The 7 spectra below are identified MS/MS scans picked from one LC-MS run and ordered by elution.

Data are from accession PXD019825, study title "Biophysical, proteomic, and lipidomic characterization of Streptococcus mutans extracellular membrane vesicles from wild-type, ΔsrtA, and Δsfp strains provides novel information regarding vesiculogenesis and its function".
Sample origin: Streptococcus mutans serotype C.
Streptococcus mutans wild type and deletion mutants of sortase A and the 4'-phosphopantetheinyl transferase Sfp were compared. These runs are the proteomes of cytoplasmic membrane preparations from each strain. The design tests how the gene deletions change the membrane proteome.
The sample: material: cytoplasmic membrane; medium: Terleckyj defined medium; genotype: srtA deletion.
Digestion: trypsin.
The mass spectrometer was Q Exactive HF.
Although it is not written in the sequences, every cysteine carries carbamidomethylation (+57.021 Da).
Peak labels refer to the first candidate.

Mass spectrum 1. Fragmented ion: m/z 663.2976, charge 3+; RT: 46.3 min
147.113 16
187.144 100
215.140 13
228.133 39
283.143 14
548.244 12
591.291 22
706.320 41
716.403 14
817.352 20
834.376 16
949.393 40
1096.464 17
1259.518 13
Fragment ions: 147.11 = y1; 187.14 = a2; 215.14 = b2; 228.13 = IN internal; 591.29 = y5; 706.32 = y6; 817.35 = y7-NH3; 834.38 = y7; 949.39 = y8; 1096.46 = y9; 1259.52 = y10
Leading candidate: TINGNTQYFDQDGCQVK (0.99)
Mods: only the fixed ones | Theoretical neutral mass: 1986.8742 Da | Residues the ladder does not order: T1-I2, N3-Q7, G13-V16

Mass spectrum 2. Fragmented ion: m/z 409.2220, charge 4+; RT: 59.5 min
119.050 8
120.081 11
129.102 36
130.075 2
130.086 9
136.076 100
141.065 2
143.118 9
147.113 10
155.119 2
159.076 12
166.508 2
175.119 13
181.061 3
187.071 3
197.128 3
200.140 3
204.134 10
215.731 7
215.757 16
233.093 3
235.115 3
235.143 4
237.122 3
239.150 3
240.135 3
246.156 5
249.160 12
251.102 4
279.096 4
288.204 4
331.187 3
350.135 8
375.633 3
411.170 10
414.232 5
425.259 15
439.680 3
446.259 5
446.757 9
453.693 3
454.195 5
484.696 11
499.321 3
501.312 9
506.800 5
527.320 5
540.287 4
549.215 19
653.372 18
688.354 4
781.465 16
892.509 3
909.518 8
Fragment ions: 136.08 = imm. Y; 159.08 = DA-CO internal; 175.12 = y1; 187.07 = DA internal; 249.16 = a2; 251.10 = YD-CO internal; 279.10 = YD internal; 288.20 = y2; 350.14 = YDA internal; 425.26 = y3; 446.26 = y7-H2O^2; 446.76 = y7-NH3^2; 540.29 = y4; 653.37 = y5; 781.47 = y6; 892.51 = y7-NH3; 909.52 = y7
Leading candidate: LYDAYVQKLDHLR (0.99)
Mods: none | Theoretical neutral mass: 1632.8624 Da | Residues the ladder does not order: L1-V6

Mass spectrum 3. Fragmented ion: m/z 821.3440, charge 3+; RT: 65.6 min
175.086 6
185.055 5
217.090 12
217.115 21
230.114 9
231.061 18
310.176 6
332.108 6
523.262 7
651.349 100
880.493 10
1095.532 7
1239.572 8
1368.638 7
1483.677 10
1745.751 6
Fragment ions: 231.06 = b2; 310.18 = y2; 332.11 = SED internal; 651.35 = y5; 880.49 = y7; 1368.64 = y11; 1745.75 = y14
Leading candidate: DDVGNSEDFDEDDETKPPFYK (0.90)
Mods: none | Theoretical neutral mass: 2461.0081 Da | Residues the ladder does not order: V3-E7, D8-D10, E11-E14, T15-K16, P17-F19, Y20-K21

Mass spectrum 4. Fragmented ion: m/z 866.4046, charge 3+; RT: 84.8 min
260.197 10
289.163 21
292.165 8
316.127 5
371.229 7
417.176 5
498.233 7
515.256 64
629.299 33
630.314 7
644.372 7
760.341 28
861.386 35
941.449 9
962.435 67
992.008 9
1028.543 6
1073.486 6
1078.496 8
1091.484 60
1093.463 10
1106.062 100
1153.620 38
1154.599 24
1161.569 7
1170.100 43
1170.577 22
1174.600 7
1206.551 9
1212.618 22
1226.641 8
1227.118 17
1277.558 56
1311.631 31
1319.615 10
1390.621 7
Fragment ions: 289.16 = y2; 292.17 = b2; 316.13 = WE internal; 417.18 = WET internal; 498.23 = y4-NH3; 515.26 = y4; 629.30 = y5; 760.34 = y6; 861.39 = y7; 962.44 = y8; 1091.48 = y9; 1277.56 = y10
Leading candidate: YKGLGEMNADQLWETTMNPENR (0.90)
Mods: none | Theoretical neutral mass: 2596.1686 Da | Residues the ladder does not order: Y1-K2, G3-L12, P19-E20, N21-R22

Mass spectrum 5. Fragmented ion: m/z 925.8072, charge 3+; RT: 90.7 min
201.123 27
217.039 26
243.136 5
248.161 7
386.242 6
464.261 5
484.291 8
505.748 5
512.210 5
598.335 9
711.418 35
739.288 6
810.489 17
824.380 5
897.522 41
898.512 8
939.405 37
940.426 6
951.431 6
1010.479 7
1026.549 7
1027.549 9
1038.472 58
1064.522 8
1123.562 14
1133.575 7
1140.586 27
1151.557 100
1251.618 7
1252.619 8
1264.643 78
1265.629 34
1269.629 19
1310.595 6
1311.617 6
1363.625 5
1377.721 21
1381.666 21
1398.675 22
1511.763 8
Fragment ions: 201.12 = b2; 243.14 = IE internal; 248.16 = y2; 464.26 = VLNH internal; 484.29 = y4; 598.34 = y5; 711.42 = y6; 810.49 = y7; 824.38 = b7; 897.52 = y8; 939.41 = b8; 1010.48 = a9; 1026.55 = y9; 1038.47 = b9; 1123.56 = y10-NH3; 1140.59 = y10; 1151.56 = b10; 1251.62 = y11-H2O; 1252.62 = y11-NH3; 1264.64 = b11; 1269.63 = y11; 1377.72 = b12; 1381.67 = y12-NH3; 1398.68 = y12; 1511.76 = y13
Leading candidate: SLVEEEHDVILIEENESVLNHVTK (0.99)
Mods: none | Theoretical neutral mass: 2774.3974 Da | Residues the ladder does not order: S1-L2, V3-H7, H21-V22, T23-K24

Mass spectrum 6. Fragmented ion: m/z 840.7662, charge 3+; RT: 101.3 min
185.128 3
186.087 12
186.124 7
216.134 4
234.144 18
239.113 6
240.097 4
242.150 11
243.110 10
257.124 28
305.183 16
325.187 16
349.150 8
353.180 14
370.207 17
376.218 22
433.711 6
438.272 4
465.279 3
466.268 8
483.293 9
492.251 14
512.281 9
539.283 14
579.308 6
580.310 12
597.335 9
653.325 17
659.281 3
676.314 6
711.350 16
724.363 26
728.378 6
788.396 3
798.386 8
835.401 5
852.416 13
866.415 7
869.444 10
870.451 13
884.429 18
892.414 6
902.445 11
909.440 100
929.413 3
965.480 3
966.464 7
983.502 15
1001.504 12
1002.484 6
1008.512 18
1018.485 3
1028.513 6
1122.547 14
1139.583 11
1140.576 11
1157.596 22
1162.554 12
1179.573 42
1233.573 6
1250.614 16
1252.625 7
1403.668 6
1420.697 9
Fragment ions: 185.13 = AI internal; 186.09 = b2; 216.13 = y2-H2O; 234.14 = y2; 239.11 = b3-H2O; 240.10 = b3-NH3; 242.15 = GAI internal; 243.11 = AGN internal; 257.12 = b3; 305.18 = y3; 349.15 = ANY internal; 353.18 = b4-NH3; 370.21 = b4; 376.22 = y4; 465.28 = b5-H2O; 466.27 = b5-NH3; 483.29 = b5; 539.28 = y5; 580.31 = b6-NH3; 597.34 = b6; 653.33 = y6; 711.35 = b7-NH3; 724.36 = y7; 728.38 = b7; 798.39 = b8-NH3; 835.40 = y8-NH3; 852.42 = y8; 884.43 = b9-H2O; 892.41 = y9-NH3; 902.45 = b9; 909.44 = y9; 983.50 = b10-H2O; 1001.50 = b10; 1008.51 = y10; 1122.55 = y11; 1139.58 = b12-H2O; 1140.58 = b12-NH3; 1157.60 = b12; 1162.55 = y12-NH3; 1179.57 = y12; 1233.57 = y13-NH3; 1250.61 = y13
Leading candidate: QGAIINMSSVVGLAGNVGQANYAASK (0.99)
Mods: none | Theoretical neutral mass: 2519.2802 Da | Residues the ladder does not order: Q1-G2, V11-G12, S25-K26

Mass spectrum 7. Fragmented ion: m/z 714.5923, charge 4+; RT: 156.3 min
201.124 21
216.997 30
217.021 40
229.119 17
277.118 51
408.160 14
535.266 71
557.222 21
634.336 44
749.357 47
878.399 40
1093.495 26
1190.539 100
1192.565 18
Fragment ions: 201.12 = b2; 229.12 = LD internal; 277.12 = FE internal; 408.16 = MFE internal; 535.27 = y4; 557.22 = PSQED internal; 634.34 = y5; 749.36 = y6; 878.40 = y7; 1093.50 = y9; 1190.54 = y10
Leading candidate: SIIEETMLDLMFEIPSQEDVTCVR (0.90)
Mods: only the fixed ones | Theoretical neutral mass: 2854.3439 Da | Residues the ladder does not order: S1-I2, I3-I14, S16-Q17, T21-R24